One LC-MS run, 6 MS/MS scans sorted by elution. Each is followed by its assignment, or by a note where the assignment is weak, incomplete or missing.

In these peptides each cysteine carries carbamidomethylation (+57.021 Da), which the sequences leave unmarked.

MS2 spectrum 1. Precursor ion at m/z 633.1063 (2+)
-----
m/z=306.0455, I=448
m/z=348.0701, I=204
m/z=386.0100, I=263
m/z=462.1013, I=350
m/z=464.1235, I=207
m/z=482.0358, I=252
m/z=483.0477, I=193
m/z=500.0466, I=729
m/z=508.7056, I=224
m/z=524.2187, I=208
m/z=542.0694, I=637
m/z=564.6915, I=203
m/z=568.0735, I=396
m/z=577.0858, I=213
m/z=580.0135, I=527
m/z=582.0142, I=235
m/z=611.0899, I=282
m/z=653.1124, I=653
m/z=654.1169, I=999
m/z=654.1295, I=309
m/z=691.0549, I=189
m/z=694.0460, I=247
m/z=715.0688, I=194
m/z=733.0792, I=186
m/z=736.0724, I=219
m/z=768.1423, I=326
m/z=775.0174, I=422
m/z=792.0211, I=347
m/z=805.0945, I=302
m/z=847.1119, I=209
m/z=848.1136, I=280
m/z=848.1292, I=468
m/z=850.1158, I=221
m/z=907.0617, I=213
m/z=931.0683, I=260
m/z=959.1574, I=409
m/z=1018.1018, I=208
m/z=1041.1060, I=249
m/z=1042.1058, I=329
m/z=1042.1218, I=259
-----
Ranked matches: unknown

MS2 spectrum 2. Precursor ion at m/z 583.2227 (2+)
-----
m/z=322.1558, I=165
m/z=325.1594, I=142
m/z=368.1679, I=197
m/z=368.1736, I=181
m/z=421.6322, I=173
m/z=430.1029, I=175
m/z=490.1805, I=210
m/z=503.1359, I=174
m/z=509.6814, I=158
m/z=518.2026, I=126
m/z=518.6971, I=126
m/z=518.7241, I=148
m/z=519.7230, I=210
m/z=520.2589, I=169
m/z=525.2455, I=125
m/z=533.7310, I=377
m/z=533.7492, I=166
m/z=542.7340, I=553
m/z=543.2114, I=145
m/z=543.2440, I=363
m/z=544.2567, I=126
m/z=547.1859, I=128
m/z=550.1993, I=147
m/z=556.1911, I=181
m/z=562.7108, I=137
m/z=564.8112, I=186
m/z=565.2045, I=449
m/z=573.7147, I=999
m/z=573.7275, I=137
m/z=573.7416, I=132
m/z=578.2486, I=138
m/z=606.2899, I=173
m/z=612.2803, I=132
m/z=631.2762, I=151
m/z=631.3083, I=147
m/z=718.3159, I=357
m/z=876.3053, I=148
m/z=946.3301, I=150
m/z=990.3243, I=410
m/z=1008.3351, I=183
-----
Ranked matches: unassigned

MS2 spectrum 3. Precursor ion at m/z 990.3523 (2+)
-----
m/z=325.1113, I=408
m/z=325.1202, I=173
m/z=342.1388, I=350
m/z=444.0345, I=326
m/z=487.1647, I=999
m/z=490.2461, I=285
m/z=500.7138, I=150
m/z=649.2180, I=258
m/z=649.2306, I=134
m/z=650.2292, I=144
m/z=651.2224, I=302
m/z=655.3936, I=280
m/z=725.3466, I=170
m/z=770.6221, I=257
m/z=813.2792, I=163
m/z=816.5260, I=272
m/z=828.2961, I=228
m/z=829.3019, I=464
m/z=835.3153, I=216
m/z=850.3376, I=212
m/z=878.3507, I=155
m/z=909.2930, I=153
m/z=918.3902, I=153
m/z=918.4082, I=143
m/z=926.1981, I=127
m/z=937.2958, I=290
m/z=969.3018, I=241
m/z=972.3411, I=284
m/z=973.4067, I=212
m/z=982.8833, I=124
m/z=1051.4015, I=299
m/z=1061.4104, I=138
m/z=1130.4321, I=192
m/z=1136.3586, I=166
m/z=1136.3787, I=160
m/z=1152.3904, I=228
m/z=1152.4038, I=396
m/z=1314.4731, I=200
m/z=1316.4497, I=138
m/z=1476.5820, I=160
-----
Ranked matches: none found

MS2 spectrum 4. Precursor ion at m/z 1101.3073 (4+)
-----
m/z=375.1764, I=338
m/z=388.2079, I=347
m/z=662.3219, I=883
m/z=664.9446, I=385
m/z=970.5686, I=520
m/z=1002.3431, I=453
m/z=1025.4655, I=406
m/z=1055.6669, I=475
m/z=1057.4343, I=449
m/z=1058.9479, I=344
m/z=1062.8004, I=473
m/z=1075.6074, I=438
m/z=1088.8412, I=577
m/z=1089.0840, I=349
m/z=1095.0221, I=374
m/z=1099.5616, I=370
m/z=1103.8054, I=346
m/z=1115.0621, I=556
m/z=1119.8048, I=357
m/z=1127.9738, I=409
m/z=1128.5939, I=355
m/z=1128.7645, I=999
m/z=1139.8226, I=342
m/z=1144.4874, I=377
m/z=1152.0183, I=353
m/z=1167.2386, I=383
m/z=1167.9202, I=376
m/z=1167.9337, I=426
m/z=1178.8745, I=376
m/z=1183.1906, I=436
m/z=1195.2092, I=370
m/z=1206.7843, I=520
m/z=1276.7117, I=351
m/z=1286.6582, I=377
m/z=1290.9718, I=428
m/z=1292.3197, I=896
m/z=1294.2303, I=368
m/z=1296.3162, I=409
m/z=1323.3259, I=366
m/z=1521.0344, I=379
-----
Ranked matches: no peptide assigned

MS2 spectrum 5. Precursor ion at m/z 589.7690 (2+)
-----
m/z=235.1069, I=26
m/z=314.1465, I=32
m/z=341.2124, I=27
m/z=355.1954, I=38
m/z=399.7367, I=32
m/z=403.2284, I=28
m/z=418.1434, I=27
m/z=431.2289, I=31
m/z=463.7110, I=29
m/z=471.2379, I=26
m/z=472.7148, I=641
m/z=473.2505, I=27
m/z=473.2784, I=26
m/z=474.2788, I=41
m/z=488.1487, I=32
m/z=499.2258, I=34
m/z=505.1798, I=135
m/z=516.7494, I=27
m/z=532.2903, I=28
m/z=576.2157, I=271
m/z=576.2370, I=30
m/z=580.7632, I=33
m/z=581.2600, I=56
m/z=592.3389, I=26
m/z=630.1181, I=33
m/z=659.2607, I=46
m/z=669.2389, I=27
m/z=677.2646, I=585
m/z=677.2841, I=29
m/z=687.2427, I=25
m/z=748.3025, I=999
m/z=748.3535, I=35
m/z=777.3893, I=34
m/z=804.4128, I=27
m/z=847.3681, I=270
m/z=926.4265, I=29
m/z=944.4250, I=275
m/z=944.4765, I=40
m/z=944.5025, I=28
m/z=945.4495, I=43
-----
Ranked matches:
1) FSPVATASY(+79.97)R (confidence 99%)
What each peak is: y6+ at 748.3025; y8++ at 472.7148; y5+ at 677.2646; y8+ at 944.4250; y4+ at 576.2157; y7+ at 847.3681; y3+ at 505.1798; y5-H2O+ at 659.2607; int(SPVA) at 355.1954; precursor-H2O++ at 580.7632; b3-H2O+ at 314.1465; y3-NH3+ at 488.1487; b4+ at 431.2289; y8-H2O++ at 463.7110; y2+ at 418.1434; b2+ at 235.1069

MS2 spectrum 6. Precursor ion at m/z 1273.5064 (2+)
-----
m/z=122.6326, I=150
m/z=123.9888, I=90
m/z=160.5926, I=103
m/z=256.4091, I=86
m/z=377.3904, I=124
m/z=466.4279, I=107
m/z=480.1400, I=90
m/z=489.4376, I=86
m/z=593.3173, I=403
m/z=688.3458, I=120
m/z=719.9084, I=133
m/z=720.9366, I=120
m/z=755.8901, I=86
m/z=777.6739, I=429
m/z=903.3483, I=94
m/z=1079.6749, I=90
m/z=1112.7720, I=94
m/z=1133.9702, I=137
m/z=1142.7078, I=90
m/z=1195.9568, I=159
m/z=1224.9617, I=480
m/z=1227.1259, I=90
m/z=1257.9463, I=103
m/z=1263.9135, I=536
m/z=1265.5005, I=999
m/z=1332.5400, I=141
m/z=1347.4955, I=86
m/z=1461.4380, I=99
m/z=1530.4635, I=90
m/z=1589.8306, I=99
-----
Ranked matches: no reliable match

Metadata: Species: Homo sapiens. HEK293T cells expressing GFP-fused SRC kinase domain variants were compared with GFP-only control cells. Phosphopeptides were enriched and analysed by phosphoproteomics to study the effects of the variants. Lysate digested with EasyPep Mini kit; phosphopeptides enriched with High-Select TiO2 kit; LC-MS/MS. Protein cleavage by trypsin.